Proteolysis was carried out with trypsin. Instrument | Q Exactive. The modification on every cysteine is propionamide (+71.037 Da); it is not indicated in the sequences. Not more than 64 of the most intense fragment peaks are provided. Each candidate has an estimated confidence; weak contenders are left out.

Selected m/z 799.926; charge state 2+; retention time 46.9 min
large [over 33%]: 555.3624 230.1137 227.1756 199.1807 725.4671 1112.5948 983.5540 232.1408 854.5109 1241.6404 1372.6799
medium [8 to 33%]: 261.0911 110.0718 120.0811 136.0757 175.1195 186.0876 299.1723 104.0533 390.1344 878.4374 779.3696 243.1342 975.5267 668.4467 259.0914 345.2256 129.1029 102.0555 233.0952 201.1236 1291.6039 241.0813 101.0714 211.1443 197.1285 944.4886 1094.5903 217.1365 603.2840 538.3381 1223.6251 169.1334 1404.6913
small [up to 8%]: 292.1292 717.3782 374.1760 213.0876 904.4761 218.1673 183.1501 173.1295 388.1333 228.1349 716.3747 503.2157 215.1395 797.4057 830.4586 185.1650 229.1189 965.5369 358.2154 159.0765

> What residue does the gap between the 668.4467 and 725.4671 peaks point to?
The two peaks differ by 57.0204; this matches glycine (G), residue mass 57.0215.

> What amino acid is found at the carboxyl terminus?
That is arginine (R).

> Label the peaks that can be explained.
102.0555 -> immonium E | 104.0533 -> immonium M | 175.1195 -> y1 | 183.1501 -> internal LP-CO | 199.1807 -> a2 | 211.1443 -> internal LP | 227.1756 -> b2 | 232.1408 -> y2 | 233.0952 -> internal ME-CO | 241.0813 -> internal EE-H2O | 259.0914 -> internal EE | 261.0911 -> internal ME | 345.2256 -> y3 | 358.2154 -> b3 | 374.1760 -> internal LME | 388.1333 -> internal EEE | 390.1344 -> internal MEE | 503.2157 -> internal LMEE | 538.3381 -> y5-NH3 | 555.3624 -> y5 | 668.4467 -> y6 | 725.4671 -> y7 | 854.5109 -> y8 | 965.5369 -> y9-H2O | 983.5540 -> y9 | 1094.5903 -> y10-H2O | 1112.5948 -> y10 | 1223.6251 -> y11-H2O | 1241.6404 -> y11 | 1372.6799 -> y12

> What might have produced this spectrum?
LLMEEEEGLPLIGR
Posterior probability: 99%

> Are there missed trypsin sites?
None present.

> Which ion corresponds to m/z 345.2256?
You are looking at y3 at m/z 345.2256, which corresponds to the last 3 residues (IGR), charge 1+.